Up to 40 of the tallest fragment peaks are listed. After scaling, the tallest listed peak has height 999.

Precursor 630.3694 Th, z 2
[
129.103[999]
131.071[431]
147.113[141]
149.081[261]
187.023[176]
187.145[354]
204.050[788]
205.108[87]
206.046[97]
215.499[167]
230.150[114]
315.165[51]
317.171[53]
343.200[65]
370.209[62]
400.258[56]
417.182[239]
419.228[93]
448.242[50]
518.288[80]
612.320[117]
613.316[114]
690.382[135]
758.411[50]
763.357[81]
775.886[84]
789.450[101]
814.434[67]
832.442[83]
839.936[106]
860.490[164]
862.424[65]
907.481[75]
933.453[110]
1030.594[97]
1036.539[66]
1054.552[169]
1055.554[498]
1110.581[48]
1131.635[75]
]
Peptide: KTAVAVATVTNGK, 99%
Modified residues: none; Formula: C54H98N16O18; Theoretical neutral mass: 1258.7245 Da; Precursor error: -0.2 ppm; Protein: 40S ribosomal protein S16, putative (PF3D7_0813900, Q8IAX5)
What each peak is: 129.103 = y1-H2O; 147.113 = y1; 230.150 = b2; 400.258 = b4; 419.228 = y4; 518.288 = y5; 690.382 = y7; 789.450 = y8; 860.490 = y9; 1030.594 = y11; 1131.635 = y12

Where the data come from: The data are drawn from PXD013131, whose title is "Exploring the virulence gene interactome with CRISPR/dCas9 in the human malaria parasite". Organism(s): Plasmodium falciparum 3D7. Formaldehyde cross-linked ring-stage parasites, nuclear chromatin sonicated, anti-HA immunoprecipitation of dCas9-3HA, on-bead trypsin/LysC digestion, C18 StageTip desalting; nanoLC-MS/MS data-dependent label-free on Q Exactive HF-X. Conditions of this sample: strain: 3D7. Proteolysis was carried out with trypsin. Setup: Q Exactive HF-X, HCD.